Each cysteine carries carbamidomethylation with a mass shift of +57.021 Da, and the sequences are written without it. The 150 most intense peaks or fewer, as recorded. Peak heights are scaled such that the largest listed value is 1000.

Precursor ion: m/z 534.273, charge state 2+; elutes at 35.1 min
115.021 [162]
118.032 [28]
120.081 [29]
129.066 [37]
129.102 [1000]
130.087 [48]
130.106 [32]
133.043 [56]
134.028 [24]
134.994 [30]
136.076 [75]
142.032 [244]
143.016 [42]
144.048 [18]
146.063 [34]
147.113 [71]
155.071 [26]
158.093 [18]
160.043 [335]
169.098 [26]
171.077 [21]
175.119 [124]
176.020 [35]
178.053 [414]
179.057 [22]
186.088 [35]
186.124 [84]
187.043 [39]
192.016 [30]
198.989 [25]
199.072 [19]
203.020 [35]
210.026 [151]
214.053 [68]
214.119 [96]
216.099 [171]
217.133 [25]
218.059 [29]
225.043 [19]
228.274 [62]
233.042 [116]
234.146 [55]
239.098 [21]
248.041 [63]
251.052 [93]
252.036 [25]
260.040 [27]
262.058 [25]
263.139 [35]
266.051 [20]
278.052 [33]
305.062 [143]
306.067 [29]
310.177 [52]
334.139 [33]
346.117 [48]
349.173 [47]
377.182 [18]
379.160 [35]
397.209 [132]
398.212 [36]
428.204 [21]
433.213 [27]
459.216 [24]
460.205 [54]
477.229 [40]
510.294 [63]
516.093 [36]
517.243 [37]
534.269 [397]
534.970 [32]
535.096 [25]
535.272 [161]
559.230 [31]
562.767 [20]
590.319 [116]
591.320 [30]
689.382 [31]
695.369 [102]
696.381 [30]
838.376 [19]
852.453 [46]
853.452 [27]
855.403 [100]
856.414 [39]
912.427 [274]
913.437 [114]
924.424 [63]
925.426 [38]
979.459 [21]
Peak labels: y1-H2O = 129.102 | b2 = 216.099 | y5 = 590.319 | imm. Y = 136.076 | y1 = 147.113 | y2 = 234.146 | y4-NH3 = 460.205 | y1-NH3 = 130.087 | y3 = 349.173 | y7 = 852.453 | y4 = 477.229 | b3 = 379.160 | y1-H2O iso1 = 130.106 | y6 = 689.382 | y5 iso1 = 591.320 | y7 iso1 = 853.452 | y4-H2O = 459.216 | b2-NH3 = 199.072
Best hit: TNYVIQDSK
Chance of being right: 90%
PTMs: none
Formula: C46H74N12O17
Theoretical neutral mass: 1066.5295 Da
Intensity explained: 28%
Bond coverage: 7 of 8
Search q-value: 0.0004
Neutral mass: 1066.531 Da
Order not fixed by the main ion series: T1-N2

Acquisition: organism=Temnothorax nylanderi. Proteolytic enzyme: trypsin. Spectra from Q Exactive HF, fragmentation method HCD.